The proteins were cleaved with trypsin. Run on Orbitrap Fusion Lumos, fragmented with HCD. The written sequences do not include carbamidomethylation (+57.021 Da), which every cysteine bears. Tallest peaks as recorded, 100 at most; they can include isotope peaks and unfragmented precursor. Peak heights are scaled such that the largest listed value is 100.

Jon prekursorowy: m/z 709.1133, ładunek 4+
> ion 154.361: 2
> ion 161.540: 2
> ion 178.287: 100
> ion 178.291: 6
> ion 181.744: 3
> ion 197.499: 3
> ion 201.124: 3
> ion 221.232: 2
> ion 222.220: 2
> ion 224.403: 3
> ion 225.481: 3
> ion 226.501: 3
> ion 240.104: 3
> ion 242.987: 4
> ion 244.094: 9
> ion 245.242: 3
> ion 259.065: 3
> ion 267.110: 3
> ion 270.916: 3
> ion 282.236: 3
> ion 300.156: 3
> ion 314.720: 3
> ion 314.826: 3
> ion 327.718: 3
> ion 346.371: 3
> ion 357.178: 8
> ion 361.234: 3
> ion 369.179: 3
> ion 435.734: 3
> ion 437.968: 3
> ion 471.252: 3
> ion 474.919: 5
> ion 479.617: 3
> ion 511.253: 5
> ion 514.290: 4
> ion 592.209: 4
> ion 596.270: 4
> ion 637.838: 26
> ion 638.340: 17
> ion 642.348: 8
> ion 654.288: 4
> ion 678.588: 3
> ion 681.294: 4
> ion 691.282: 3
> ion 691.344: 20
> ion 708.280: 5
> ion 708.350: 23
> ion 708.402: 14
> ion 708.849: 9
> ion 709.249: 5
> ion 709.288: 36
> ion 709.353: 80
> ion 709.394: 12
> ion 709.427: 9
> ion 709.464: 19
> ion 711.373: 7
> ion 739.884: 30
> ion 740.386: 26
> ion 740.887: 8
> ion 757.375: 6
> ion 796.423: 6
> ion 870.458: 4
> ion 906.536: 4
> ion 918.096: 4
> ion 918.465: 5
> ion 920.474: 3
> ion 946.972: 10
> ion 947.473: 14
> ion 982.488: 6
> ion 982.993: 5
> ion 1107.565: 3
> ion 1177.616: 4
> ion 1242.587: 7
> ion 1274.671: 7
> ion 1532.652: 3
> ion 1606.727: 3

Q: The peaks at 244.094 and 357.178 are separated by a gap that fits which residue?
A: The residue matching the gap of 113.084 is leucine or isoleucine (L/I), residue mass 113.084.

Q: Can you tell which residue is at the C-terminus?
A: R, that is, arginine.

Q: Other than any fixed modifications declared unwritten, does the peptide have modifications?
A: The answer is no.

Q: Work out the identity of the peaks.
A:
y(7) 920.474
y(10) +GSL 1177.616
y(11) +P 1274.671
y(11)(2+) 637.838
y(12)(2+) +F 711.373
y(13)(2+) +G 739.884
y(14)(2+) +L 796.423
y(16)(2+) +DE 918.465
y(17)(2+) +G 946.972
y(18)(2+) +A 982.488
b(2) +DQ 244.094
b(3) +I 357.178
b(6) +TAL 642.348
b(7) +D 757.375
b(8) +L 870.458
b(12) 1242.587
b(5)-H2O 511.253
int ALD 300.156
y(11)(2+) M+1 638.340
y(13)(2+) M+1 740.386
y(13)(2+) M+2 740.887
y(17)(2+) M+1 947.473
y(18)(2+) M+1 982.993

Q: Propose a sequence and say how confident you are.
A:
* DQITALDLAGDELGFPGSLFLSHFNR, 99%

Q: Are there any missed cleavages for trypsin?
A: It has none.

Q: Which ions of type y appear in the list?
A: y7, y10, y11, y12, y13, y14, y16, y17 and y18.

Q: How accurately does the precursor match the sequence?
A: A theoretical m/z of 709.1093 puts the error at +5.6 ppm.